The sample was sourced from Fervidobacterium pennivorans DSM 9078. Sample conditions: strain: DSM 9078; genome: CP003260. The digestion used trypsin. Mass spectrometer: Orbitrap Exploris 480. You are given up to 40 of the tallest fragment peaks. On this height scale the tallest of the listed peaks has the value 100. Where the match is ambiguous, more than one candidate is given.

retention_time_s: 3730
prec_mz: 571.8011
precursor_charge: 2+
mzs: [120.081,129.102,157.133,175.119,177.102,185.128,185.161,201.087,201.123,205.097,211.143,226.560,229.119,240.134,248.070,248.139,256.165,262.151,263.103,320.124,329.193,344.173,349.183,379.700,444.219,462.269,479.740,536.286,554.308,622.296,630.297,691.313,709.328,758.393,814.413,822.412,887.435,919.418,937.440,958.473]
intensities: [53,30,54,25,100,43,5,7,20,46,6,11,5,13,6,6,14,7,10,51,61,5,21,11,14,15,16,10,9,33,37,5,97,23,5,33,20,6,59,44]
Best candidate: ALAEKWDGPR [almost certain]
Modified residues: none
Elemental formula: C51H79N15O15
Precursor error: -0.3 ppm
Explained intensity: 37%
Bonds covered: 8 of 9
Source protein: ABC-type dipeptide transport system, periplasmic component (Ferpe_1837, H9UEE5)
Residues: 82-91
Measured neutral mass: 1141.588 Da
Specificity: one end was not made by the enzyme
Residues whose order the peaks leave open: G8-P9
Marked peaks: y1+ at 175.119 | y3+ at 329.193 | y4+ at 444.219 | y5+ at 630.297 | y6+ at 758.393 | y6++ at 379.700 | y7+ at 887.435 | y8+ at 958.473 | y8++ at 479.740 | y9++ at 536.286 | b2+ at 185.128 | b3+ at 256.165 | b7+ at 814.413 | a2+ at 157.133